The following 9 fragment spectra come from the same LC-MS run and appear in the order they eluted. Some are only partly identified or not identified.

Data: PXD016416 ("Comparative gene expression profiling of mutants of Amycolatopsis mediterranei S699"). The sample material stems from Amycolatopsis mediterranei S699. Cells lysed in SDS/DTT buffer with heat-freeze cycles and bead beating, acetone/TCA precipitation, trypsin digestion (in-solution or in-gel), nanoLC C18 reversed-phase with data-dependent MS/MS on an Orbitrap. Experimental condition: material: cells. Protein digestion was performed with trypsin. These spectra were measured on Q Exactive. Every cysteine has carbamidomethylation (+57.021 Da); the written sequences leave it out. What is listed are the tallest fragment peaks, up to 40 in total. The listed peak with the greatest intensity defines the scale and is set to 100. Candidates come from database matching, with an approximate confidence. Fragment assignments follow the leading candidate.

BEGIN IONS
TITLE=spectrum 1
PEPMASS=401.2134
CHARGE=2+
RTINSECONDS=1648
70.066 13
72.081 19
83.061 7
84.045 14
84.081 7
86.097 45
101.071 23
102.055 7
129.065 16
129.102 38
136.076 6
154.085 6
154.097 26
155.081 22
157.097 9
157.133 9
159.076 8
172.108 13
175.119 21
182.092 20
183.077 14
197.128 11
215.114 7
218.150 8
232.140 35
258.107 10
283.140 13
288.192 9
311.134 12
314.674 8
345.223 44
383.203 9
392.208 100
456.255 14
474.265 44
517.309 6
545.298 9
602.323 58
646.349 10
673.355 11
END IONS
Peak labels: 84.045: Imm-E-H2O, 86.097: Imm-L/I, 101.071: a1, 102.055: Imm-E, 129.065: internal-AG, 172.108: a2, 175.119: y1, 182.092: b2-H2O, 183.077: b2-NH3, 215.114: y2-NH3, 232.140: y2, 258.107: internal-GAE, 311.134: b4-NH3, 345.223: y3, 392.208: precursor-H2O 2+, 456.255: y4-H2O, 474.265: y4, 545.298: y5, 602.323: y6, 673.355: y7
Interpretation: QAGAEIGR
Probability correct: 0.99
Calculated monoisotopic mass: 800.4141 Da | Share of listed intensity explained: 68% | Cleavages seen: 7 of 7 | Observed mass: 800.412 Da

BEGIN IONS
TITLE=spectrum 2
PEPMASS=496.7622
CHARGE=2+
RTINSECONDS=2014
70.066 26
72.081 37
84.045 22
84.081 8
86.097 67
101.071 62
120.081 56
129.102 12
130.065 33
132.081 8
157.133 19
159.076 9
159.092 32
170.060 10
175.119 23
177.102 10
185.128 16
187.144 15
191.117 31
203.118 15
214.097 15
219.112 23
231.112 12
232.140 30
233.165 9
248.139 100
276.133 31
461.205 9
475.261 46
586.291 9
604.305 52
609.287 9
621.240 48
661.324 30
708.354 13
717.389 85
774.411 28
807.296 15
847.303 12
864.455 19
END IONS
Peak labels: 72.081: Imm-V, 84.045: Imm-E-H2O, 101.071: Imm-Q, 120.081: Imm-F, 175.119: y1, 191.117: a2, 219.112: b2, 586.291: y5-H2O, 604.305: y5, 774.411: y7
Interpretation: AFVATAEQR
Probability correct: 0.90
Calculated monoisotopic mass: 991.5087 Da | Share of listed intensity explained: 31% | Cleavages seen: 3 of 8 | Observed mass: 991.510 Da

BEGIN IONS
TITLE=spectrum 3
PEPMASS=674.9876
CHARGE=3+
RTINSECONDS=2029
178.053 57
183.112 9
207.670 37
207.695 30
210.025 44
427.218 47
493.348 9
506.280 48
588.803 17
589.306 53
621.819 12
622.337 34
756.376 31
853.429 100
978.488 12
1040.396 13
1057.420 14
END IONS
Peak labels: 427.218: y7 2+, 506.280: y4, 756.376: y6, 853.429: y7, 1040.396: b11-NH3, 1057.420: b11
Interpretation: QEFSHAGEGGGLPSYPHPR
Probability correct: 0.60
Observed mass: 2021.941 Da

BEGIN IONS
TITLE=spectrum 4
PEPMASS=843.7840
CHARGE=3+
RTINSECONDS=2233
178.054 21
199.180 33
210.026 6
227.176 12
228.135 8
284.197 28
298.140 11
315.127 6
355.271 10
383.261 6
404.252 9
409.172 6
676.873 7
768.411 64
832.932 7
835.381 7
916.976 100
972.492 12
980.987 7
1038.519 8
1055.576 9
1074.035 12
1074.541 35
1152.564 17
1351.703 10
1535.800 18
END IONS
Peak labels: 199.180: a2, 227.176: b2, 228.135: internal-GVA, 284.197: b3, 298.140: internal-PAE, 315.127: internal-ADQ, 355.271: a4, 383.261: b4, 404.252: y4, 768.411: y15 2+, 832.932: y16 2+, 916.976: y18 2+, 972.492: y19-NH3 2+, 1038.519: y20 2+, 1055.576: y10, 1074.035: y21 2+, 1074.541: b11-NH3, 1535.800: y15
Interpretation: LIGVADQPAEPSPAQPSRPVDASVK
Probability correct: 0.90
Calculated monoisotopic mass: 2528.3235 Da | Share of listed intensity explained: 83% | Cleavages seen: 9 of 24 | Observed mass: 2528.330 Da

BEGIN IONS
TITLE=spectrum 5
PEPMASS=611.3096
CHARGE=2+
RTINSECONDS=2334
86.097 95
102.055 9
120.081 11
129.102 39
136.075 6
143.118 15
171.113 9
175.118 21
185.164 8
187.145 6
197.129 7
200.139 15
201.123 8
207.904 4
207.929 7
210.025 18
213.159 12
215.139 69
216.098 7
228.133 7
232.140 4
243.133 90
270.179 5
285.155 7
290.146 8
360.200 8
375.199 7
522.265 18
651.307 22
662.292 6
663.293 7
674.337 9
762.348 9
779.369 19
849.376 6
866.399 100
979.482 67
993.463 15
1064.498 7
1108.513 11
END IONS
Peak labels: 86.097: Imm-L/I, 102.055: Imm-E, 120.081: Imm-F, 175.118: y1, 201.123: internal-IS, 215.139: a2, 216.098: internal-SQ, 243.133: b2, 375.199: y3, 522.265: y4, 651.307: y5, 779.369: y6, 849.376: y7-NH3, 866.399: y7, 979.482: y8
Interpretation: LEISQEFAER
Probability correct: 0.99
Calculated monoisotopic mass: 1220.6037 Da | Share of listed intensity explained: 69% | Cleavages seen: 7 of 9 | Observed mass: 1220.605 Da

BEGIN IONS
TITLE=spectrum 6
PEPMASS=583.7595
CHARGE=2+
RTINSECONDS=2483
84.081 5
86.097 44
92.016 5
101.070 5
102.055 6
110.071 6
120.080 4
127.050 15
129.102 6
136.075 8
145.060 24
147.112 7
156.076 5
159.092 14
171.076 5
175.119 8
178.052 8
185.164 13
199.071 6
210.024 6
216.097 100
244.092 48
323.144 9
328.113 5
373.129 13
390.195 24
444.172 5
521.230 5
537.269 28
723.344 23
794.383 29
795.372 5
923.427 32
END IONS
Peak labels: 101.070: Imm-Q, 102.055: Imm-E, 120.080: Imm-F, 145.060: a2, 175.119: y1, 216.097: a3, 244.092: b3, 373.129: b4, 794.383: y7, 923.427: y8
Interpretation: GDAEFGAEQSR
Probability correct: 0.85
Calculated monoisotopic mass: 1165.5000 Da | Share of listed intensity explained: 51% | Cleavages seen: 3 of 10 | Observed mass: 1165.504 Da

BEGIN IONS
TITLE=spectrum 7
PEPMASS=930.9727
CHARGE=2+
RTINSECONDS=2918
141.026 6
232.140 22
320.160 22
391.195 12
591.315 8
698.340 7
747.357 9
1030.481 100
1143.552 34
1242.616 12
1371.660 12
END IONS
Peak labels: 232.140: y2, 320.160: b3, 391.195: b4, 747.357: y7, 1030.481: y10, 1143.552: y11, 1242.616: y12, 1371.660: y13
Interpretation: YGVAVEVLPADLSEADGR
Probability correct: 0.90
Calculated monoisotopic mass: 1859.9265 Da | Share of listed intensity explained: 91% | Cleavages seen: 8 of 17 | Observed mass: 1859.931 Da

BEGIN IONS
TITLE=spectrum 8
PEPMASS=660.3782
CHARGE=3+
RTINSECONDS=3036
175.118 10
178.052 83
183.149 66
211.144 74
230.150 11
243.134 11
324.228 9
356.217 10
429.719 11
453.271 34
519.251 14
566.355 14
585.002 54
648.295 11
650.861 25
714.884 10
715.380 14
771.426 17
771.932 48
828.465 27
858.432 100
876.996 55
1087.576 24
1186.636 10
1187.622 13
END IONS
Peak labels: 175.118: y1, 324.228: internal-PLI, 356.217: internal-LIE, 429.719: y8 2+, 453.271: internal-PLIE, 519.251: y5, 566.355: internal-PLIEI, 648.295: y6, 714.884: y13 2+, 715.380: y13 2+ M+1, 771.426: y14 2+, 858.432: y8, 1087.576: y10, 1186.636: y11
Interpretation: AGVPLIEIVTKPIEGTGER
Probability correct: 0.90
Calculated monoisotopic mass: 1978.1099 Da | Share of listed intensity explained: 38% | Cleavages seen: 8 of 18 | Observed mass: 1978.113 Da

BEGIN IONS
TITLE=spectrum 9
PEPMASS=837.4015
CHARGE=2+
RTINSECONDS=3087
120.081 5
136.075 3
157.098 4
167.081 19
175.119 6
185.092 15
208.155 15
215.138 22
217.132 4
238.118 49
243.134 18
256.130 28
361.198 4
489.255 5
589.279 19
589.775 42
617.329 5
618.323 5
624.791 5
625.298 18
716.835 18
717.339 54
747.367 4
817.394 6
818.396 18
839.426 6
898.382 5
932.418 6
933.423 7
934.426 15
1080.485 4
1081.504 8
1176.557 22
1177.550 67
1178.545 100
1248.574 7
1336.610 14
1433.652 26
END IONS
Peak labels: 120.081: Imm-F, 175.119: y1, 215.138: a2, 243.134: b2, 361.198: y2, 489.255: y4, 817.394: y7, 932.418: y8, 1176.557: y10
Interpretation: LEPSAPFDAEQGAWR
Probability correct: 0.90
Calculated monoisotopic mass: 1672.7845 Da | Share of listed intensity explained: 14% | Cleavages seen: 7 of 14 | Observed mass: 1672.788 Da